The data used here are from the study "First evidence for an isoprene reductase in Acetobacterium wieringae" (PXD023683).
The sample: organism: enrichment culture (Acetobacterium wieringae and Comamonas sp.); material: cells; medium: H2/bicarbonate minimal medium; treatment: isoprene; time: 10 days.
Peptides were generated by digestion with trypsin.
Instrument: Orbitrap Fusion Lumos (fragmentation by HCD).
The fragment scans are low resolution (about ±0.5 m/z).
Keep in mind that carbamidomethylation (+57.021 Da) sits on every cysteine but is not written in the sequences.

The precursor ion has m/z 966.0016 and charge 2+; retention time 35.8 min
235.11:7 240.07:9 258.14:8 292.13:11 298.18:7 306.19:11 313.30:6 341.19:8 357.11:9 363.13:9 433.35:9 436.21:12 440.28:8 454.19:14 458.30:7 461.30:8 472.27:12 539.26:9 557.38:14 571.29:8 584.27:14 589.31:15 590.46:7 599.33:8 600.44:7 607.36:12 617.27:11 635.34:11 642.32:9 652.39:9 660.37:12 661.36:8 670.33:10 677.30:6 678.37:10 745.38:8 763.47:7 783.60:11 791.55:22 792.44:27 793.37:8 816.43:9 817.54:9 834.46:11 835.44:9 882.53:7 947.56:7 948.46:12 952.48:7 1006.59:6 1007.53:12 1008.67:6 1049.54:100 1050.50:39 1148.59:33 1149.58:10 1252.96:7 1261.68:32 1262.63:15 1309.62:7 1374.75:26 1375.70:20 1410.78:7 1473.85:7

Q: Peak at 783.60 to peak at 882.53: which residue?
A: The separation is 98.93, consistent with valine (V) at residue mass 99.07.

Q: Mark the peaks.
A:
y2 +MR	306.19
y4 +YD	584.27
y8	952.48
y9 +P	1049.54
y10 +V	1148.59
y11 +I	1261.68
y12 +I	1374.75
y13 +V	1473.85
b2 +EK	258.14
b4 +EA	458.30
b5 +V	557.38
b6 +I	670.33
b7 +I	783.60
b8 +V	882.53
b2-H2O	240.07
b4-H2O	440.28
b5-H2O	539.26
b6-H2O	652.39
y9 isotope	1050.50
y10 isotope	1149.58
y11 isotope	1262.63
y12 isotope	1375.70

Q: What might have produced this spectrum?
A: EKEAVIIVPPVGDYDMR
Estimated probability: 99%

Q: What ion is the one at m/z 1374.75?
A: That's y12 at m/z 1374.75, in other words the last 12 residues (IIVPPVGDYDMR), charge 1+.